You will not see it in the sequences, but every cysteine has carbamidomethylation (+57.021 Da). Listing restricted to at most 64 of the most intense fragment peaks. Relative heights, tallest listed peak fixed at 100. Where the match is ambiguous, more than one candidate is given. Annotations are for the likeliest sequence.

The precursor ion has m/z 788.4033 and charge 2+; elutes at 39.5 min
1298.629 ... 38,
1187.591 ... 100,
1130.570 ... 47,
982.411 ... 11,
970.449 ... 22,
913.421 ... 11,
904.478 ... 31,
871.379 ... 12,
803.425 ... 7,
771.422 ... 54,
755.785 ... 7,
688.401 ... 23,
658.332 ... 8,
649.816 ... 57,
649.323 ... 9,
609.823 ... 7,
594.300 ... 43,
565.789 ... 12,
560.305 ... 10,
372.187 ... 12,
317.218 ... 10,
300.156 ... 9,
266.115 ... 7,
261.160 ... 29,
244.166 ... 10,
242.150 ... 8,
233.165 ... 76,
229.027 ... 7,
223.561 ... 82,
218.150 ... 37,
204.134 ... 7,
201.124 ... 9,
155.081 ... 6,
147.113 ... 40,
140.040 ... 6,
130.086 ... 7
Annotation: y1 at 147.113 | y2 at 218.150 | y3 at 317.218 | y5 at 560.305 | y6 at 688.401 | y7 at 803.425 | y8 at 904.478 | y10 2+ at 565.789 | y11 at 1187.591 | y11 2+ at 594.300 | y12 2+ at 658.332 | b2 at 261.160 | y1-NH3 at 130.086 | y2-NH3 at 201.124 | y12-NH3 at 1298.629 | y12-H2O 2+ at 649.323 | y12-NH3 2+ at 649.816 | b8-NH3 at 871.379 | a2 at 233.165 | int GP at 155.081 | int LQ at 242.150 | int EVA at 300.156 | int KNE at 372.187
Best hit: FLQGPETDKNEVAK, confident, 99%
Theoretical neutral mass: 1574.7940 Da
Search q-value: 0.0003
Source protein: non-specific serine/threonine protein kinase (KK1_042697, A0A151R110)
Location: 193-206
Taxon: Cajanus cajan
Neutral mass: 1574.792 Da
Stretches of unproven order: F1-L2, P5-E6, N10-E11

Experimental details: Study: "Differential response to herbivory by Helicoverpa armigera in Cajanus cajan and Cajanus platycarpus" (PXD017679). The sample comes from Cajanus cajan. Sample conditions: material: leaf. Enzyme: trypsin. Source instrument: Q Exactive HF.